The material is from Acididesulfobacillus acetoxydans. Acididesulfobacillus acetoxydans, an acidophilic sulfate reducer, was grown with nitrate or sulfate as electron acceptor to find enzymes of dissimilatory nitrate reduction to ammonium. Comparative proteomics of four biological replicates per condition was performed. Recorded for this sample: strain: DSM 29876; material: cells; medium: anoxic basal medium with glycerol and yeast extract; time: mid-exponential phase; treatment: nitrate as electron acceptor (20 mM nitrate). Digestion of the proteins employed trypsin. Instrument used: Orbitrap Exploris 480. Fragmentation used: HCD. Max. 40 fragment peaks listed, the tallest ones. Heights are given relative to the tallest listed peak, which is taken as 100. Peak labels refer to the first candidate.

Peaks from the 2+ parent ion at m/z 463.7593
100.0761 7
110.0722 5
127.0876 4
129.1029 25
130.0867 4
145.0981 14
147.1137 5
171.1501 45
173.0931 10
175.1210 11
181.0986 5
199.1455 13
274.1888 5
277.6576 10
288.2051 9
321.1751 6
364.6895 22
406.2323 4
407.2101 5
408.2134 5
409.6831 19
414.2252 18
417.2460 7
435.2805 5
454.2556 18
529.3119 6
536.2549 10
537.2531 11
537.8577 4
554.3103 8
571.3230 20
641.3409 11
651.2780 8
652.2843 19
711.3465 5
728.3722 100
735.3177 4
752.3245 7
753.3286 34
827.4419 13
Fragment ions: 110.0722 is imm. H; 171.1501 is a_2; 175.1210 is y_1; 199.1455 is b_2; 277.6576 is y_4²⁺; 288.2051 is y_2; 321.1751 is y_5²⁺; 364.6895 is y_6²⁺; 414.2252 is y_7²⁺; 417.2460 is y_3; 554.3103 is y_4; 641.3409 is y_5; 711.3465 is y_6-NH3; 728.3722 is y_6; 827.4419 is y_7
Suggested sequence: VVSSHELR
Confidence: 99%
Also possible: -
PTMs: none | Molecular formula: C39H67N13O13 | Matched intensity: 53% | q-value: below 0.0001 | Species: Acididesulfobacillus acetoxydans | Stretches of unproven order: none
Apparently also in the isolation window: ATTDETMR, charge 2, m/z 462.71; its peaks: 173.0931 is b_2; 407.2101 is y_3; 536.2549 is y_4; 651.2780 is y_5; 752.3245 is y_6